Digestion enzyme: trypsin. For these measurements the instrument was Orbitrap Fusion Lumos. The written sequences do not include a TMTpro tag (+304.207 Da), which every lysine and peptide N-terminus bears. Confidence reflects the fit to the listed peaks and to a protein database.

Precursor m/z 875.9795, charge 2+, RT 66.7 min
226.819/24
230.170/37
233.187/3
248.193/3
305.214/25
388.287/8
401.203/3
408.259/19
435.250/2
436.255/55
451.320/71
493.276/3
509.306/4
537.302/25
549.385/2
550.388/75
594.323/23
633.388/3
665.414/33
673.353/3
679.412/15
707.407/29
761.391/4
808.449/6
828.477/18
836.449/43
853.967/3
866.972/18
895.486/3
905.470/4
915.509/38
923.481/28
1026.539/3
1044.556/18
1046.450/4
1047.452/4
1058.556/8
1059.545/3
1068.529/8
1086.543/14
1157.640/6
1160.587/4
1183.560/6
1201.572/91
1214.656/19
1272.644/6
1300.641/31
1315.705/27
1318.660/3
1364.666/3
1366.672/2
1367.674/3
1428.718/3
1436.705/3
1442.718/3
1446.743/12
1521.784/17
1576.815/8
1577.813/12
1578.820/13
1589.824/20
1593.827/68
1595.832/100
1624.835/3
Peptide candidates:
  MTGLESYDVK (near certain, 99%)
Calculated mass: 1749.9468 Da | Cleavages seen: 9 of 9 | Order not fixed by the main ion series: none
Fragment assignments:
226.819/24 <?>
230.170/37 <?>
233.187/3 <?>
248.193/3 <?>
305.214/25 <tag ion>
388.287/8 <?>
401.203/3 <internal TGLE>
408.259/19 <a_1>
435.250/2 <?>
436.255/55 <b_1>
451.320/71 <y_1>
493.276/3 <?>
509.306/4 <a_2>
537.302/25 <b_2>
549.385/2 <?>
550.388/75 <y_2>
594.323/23 <b_3>
633.388/3 <?>
665.414/33 <y_3>
673.353/3 <?>
679.412/15 <a_4>
707.407/29 <b_4>
761.391/4 <?>
808.449/6 <a_5>
828.477/18 <y_4>
836.449/43 <b_5>
853.967/3 <?>
866.972/18 <precursor-H2O++>
895.486/3 <a_6>
905.470/4 <b_6-H2O>
915.509/38 <y_5>
923.481/28 <b_6>
1026.539/3 <y_6-H2O>
1044.556/18 <y_6>
1046.450/4 <?>
1047.452/4 <?>
1058.556/8 <a_7>
1059.545/3 <?>
1068.529/8 <b_7-H2O>
1086.543/14 <b_7>
1157.640/6 <y_7>
1160.587/4 <?>
1183.560/6 <b_8-H2O>
1201.572/91 <b_8>
1214.656/19 <y_8>
1272.644/6 <a_9>
1300.641/31 <b_9>
1315.705/27 <y_9>
1318.660/3 <?>
1364.666/3 <?>
1366.672/2 <?>
1367.674/3 <?>
1428.718/3 <?>
1436.705/3 <?>
1442.718/3 <?>
1446.743/12 <?>
1521.784/17 <?>
1576.815/8 <?>
1577.813/12 <?>
1578.820/13 <?>
1589.824/20 <?>
1593.827/68 <?>
1595.832/100 <?>
1624.835/3 <?>